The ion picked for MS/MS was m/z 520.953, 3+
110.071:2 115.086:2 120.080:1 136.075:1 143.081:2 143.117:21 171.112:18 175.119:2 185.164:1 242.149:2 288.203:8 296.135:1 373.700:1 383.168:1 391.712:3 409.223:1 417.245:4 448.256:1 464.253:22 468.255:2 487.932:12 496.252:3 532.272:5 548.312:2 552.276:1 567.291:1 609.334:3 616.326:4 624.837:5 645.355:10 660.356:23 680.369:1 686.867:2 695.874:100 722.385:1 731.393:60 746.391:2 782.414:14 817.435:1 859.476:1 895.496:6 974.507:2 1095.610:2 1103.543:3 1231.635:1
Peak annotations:
| m/z | ion |
|---|---|
| 110.071 | Imm-H |
| 115.086 | internal-AA-CO |
| 143.081 | internal-AA |
| 143.117 | a2 |
| 171.112 | b2 |
| 175.119 | y1 |
| 242.149 | b3 |
| 288.203 | y2 |
| 296.135 | internal-AAH[Oxidation] |
| 383.168 | internal-AAH[Oxidation]S |
| 391.712 | y6(2+) |
| 417.245 | y3 |
| 448.256 | y7(2+) |
| 464.253 | y12(3+) |
| 487.932 | y13(3+) |
| 532.272 | y4 |
| 548.312 | y9(2+) |
| 616.326 | y10-NH3(2+) |
| 624.837 | y10(2+) |
| 645.355 | y5 |
| 660.356 | y11(2+) |
| 686.867 | y12-H2O(2+) |
| 695.874 | y12(2+) |
| 722.385 | y13-H2O(2+) |
| 731.393 | y13(2+) |
| 782.414 | y6 |
| 895.496 | y7 |
| 1095.610 | y9 |
| 1231.635 | y10-NH3 |
Leading candidate: VAAAH[Oxidation]SILHLDELR - probable
Molecular formula: C68H113N21O21; Theoretical neutral mass: 1559.8420 Da; Bonds covered: 12 of 13

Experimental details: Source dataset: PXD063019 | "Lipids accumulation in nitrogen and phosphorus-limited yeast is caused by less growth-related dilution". Species in the dataset: Yarrowia lipolytica and Rhodotorula toruloides. Conditions of this sample: strain: IFO0880; material: cells; method: label-free data-dependent acquisition, Orbitrap Fusion Lumos. Enzymatic digestion was performed using trypsin. Fragmentation was carried out by HCD.